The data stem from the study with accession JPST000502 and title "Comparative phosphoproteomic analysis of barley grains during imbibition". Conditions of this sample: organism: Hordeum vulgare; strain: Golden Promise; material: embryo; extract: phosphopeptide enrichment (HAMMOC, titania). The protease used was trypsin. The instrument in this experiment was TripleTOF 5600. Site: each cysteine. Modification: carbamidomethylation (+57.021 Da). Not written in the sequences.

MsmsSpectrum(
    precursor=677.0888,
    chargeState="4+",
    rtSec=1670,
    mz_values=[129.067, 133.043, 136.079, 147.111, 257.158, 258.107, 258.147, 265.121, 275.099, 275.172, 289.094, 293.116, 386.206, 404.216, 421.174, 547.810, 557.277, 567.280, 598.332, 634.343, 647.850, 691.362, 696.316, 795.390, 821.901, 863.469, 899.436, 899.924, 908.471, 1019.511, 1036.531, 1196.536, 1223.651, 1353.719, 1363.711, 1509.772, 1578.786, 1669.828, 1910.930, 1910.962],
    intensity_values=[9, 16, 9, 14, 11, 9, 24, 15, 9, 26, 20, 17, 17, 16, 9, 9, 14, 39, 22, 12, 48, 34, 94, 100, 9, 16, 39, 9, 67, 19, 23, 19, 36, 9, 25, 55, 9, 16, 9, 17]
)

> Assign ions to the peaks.
147.111  y1
275.172  y2
404.216  y3
567.280  y4
696.316  y5
795.390  y6
908.471  y7
1036.531  y8
547.810  b9^2
1223.651  b10
647.850  b11^2
691.362  b12^2
1509.772  b13
1669.828  b14
557.277  b14^3
899.436  b15^2
1910.962  b16
258.147  y2-NH3
386.206  y3-H2O
1019.511  y8-NH3
1363.711  b12-H2O
258.107  internal-EQ
265.121  internal-EY-CO
293.116  internal-EY
421.174  internal-YEQ
133.043  imm. C(cam)

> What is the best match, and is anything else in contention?
DRRPQVQITEASQCQLVEYEQK (0.99)

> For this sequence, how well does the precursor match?
Since the calculated m/z is 677.0882, the error works out to +0.8 ppm.

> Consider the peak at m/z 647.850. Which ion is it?
That's b11^2 at m/z 647.850, in other words the first 11 residues (DRRPQVQITEA), charge 2+.

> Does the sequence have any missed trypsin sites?
missed=1; after R2.